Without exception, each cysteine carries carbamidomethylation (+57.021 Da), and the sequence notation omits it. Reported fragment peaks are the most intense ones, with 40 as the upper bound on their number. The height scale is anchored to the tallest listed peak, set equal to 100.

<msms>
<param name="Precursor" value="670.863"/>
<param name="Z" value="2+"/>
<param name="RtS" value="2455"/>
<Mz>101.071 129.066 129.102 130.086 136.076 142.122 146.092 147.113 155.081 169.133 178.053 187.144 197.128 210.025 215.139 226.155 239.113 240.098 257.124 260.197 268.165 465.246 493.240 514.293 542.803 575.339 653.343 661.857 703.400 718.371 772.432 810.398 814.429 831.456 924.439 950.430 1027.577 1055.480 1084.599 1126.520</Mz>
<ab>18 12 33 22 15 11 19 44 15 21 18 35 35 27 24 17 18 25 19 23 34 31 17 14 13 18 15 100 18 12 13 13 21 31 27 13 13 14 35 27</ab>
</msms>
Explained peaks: 147.11 (y1 +K), 260.20 (y2 +L), 575.34 (y5 +SDL), 703.40 (y6 +Q), 831.46 (y7 +Q), 1027.58 (y9 +PV), 514.29 (y9++), 1084.60 (y10 +G), 542.80 (y10++), 257.12 (b2 +QQ), 129.10 (y1-H2O), 130.09 (y1-NH3), 814.43 (y7-NH3), 239.11 (b2-H2O), 240.10 (b2-NH3), 493.24 (b5-NH3), 950.43 (b9-H2O), 101.07 (a1), 661.86 (precursor-H2O++), 155.08 (int GP), 169.13 (int PV-CO), 197.13 (int PV)
Best hit: QQGPVQQSDLLK, probability 99%
Calculated monoisotopic mass: 1339.7096 Da
Share of listed intensity explained: 61%
Cleavages seen: 7 of 11
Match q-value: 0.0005
Protein match: Amine oxidase domain-containing protein (PLOB_00037913, A0ABN8P9T5)
Residues: 71-82
Species: Porites lobata

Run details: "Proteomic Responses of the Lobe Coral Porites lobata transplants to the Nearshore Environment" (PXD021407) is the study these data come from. Biological source: Porites lobata. Experimental condition: material: coral fragment; extract: host S9 post-mitochondrial protein fraction, tryptic digest. The protease used was trypsin. The peptide ions were fragmented by HCD; the mass spectrometer was Q Exactive.